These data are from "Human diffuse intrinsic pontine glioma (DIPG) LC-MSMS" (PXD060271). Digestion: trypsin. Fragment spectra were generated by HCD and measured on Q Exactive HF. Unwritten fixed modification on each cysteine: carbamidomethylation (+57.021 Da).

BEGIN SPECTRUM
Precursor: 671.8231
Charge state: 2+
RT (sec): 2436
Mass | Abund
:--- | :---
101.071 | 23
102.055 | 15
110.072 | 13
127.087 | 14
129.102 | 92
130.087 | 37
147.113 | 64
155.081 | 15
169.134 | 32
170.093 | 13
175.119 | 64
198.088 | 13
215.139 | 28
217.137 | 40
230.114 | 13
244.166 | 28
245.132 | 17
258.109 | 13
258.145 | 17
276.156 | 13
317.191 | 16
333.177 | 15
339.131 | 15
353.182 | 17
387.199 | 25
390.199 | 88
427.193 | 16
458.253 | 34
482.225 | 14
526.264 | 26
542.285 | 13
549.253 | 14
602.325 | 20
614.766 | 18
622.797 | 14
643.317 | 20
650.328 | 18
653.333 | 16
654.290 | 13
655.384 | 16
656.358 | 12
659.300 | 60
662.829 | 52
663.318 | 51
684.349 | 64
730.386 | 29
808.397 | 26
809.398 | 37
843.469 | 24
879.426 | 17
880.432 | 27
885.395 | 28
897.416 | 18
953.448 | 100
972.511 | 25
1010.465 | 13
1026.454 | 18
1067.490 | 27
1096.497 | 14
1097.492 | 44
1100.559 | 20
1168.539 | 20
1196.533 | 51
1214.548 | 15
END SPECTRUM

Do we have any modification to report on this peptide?
No, none to report.

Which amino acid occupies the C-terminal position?
Lysine (K)

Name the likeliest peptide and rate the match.
GPFRPEPGDGGEK
How sure: confident
Not ruled out: none

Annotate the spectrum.
102.055: E immonium; 127.087: a2; 129.102: y1-H2O; 130.087: y1-NH3; 147.113: y1; 155.081: b2; 258.145: y2-H2O; 276.156: y2; 333.177: y3; 390.199: y4; 458.253: b4; 643.317: y12(2+); 659.300: y7; 684.349: b6; 885.395: y9; 953.448: b9; 1010.465: b10; 1067.490: b11; 1168.539: a12; 1196.533: b12